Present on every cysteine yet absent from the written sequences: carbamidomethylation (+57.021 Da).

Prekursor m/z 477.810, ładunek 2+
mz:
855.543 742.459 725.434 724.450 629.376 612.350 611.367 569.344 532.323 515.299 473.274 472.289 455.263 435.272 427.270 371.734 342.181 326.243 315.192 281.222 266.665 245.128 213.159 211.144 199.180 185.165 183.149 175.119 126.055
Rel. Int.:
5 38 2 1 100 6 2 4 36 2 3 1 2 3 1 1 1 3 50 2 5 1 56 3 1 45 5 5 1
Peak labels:
* 175.119 = y1 +R
* 435.272 = y3 +FL
* 532.323 = y4 +P
* 266.665 = y4++
* 629.376 = y5 +P
* 315.192 = y5++
* 742.459 = y6 +L
* 371.734 = y6++
* 855.543 = y7 +L
* 213.159 = b2 +VL
* 326.243 = b3 +L
* 515.299 = y4-NH3
* 612.350 = y5-NH3
* 725.434 = y6-NH3
* 185.165 = a2
* 183.149 = LP-CO internal
* 211.144 = LP internal
* 245.128 = PF internal
* 342.181 = PPF internal
* 455.263 = LPPF internal
Candidate peptides:
1) VLLPPFLR (0.99)
Theoretical neutral mass: 953.6062 Da
Protein: Cytochrome P450 2U1 (CYP2U1, Q7Z449)
Residues the ladder does not order: F6-L7

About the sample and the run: The sample was prepared from Homo sapiens. Fragmentation used: HCD.